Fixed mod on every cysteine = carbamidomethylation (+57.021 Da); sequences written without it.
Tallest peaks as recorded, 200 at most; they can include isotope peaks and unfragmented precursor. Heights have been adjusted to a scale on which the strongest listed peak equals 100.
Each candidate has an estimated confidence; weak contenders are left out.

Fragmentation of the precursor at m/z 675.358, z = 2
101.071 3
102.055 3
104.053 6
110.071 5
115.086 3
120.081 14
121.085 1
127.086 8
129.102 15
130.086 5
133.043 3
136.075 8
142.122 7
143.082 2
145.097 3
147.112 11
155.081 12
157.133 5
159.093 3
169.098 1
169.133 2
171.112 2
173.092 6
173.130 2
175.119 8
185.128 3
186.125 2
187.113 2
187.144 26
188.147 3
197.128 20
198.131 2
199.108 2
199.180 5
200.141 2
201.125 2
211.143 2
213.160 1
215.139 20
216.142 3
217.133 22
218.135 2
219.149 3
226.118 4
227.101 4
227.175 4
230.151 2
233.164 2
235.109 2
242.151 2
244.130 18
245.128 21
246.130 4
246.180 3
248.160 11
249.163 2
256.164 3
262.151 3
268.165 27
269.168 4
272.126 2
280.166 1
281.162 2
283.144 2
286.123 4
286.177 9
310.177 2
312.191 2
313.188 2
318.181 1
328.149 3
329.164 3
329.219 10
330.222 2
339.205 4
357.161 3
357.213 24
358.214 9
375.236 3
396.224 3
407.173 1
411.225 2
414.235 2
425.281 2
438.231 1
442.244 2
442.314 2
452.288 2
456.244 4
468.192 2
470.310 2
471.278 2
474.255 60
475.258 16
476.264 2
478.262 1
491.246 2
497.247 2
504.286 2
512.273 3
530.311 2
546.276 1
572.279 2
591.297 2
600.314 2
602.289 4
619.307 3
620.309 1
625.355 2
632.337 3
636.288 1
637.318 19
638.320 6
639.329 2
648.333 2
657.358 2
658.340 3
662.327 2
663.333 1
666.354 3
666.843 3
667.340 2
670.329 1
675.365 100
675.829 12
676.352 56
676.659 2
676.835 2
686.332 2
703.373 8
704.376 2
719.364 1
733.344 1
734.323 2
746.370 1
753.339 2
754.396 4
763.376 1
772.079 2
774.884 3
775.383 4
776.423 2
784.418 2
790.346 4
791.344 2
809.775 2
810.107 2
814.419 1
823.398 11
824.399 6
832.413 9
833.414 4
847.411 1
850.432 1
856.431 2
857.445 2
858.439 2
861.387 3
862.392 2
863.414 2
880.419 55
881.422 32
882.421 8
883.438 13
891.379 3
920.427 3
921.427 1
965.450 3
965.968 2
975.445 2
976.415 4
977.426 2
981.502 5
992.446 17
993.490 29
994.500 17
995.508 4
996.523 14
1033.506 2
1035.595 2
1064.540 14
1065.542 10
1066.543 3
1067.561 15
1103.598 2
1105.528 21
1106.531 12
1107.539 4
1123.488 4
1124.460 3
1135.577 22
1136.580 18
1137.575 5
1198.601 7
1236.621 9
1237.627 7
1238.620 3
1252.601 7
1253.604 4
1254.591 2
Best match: ITAALGWYPETK
Match probability: 99%
Alternative assignments: none in contention
Modifications: none
Bond coverage: 10 of 11
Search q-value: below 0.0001
What each peak is: E immonium at 102.06, internal AA-CO at 115.09, y1-H2O at 129.10, y1-NH3 at 130.09, Y immonium at 136.08, internal AA at 143.08, internal TA-CO at 145.10, y1 at 147.11, internal TA-H2O at 155.08, internal AL-CO at 157.13, W immonium at 159.09, internal LG at 171.11, internal TA at 173.09, internal AL at 185.13, a2 at 187.14, a2 M+1 at 188.15, b2-H2O at 197.13, b2-H2O M+1 at 198.13, internal PE-CO at 199.11, b2 at 215.14, b2 M+1 at 216.14, internal TAA-H2O at 226.12, internal PE at 227.10, y2-H2O at 230.15, internal ALG at 242.15, internal TAA at 244.13, y2 at 248.16, y2 M+1 at 249.16, internal AAL at 256.16, b3-H2O at 268.17, b3-H2O M+1 at 269.17, b3 at 286.18, internal AALG at 313.19, internal PET at 328.15, a4 at 329.22, a4 M+1 at 330.22, b4-H2O at 339.21, b4 at 357.21, b4 M+1 at 358.21, internal GWY at 407.17, b5-H2O at 452.29, y4-H2O at 456.24, y4 at 474.26, y4 M+1 at 475.26, y4 M+2 at 476.26, y5-H2O at 619.31, y5-H2O M+1 at 620.31, y5 at 637.32, y5 M+1 at 638.32, y5 M+2 at 639.33, precursor-H2O++ at 666.35, precursor-NH3++ at 666.84, precursor-NH3++ M+1 at 667.34, y6 at 823.40, y6 M+1 at 824.40, y7 at 880.42, y7 M+1 at 881.42, y7 M+2 at 882.42, y9 at 1064.54, y9 M+1 at 1065.54, y9 M+2 at 1066.54, y10 at 1135.58, y10 M+1 at 1136.58, y10 M+2 at 1137.58, y11 at 1236.62, y11 M+1 at 1237.63, y11 M+2 at 1238.62

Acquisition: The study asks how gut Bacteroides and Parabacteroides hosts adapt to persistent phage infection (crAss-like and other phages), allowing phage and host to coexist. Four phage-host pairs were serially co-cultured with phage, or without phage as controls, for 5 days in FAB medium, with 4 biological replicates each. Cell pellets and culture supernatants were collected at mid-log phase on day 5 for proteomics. The protease here was trypsin. Fragment spectra were generated by HCD and measured on Orbitrap Exploris 480.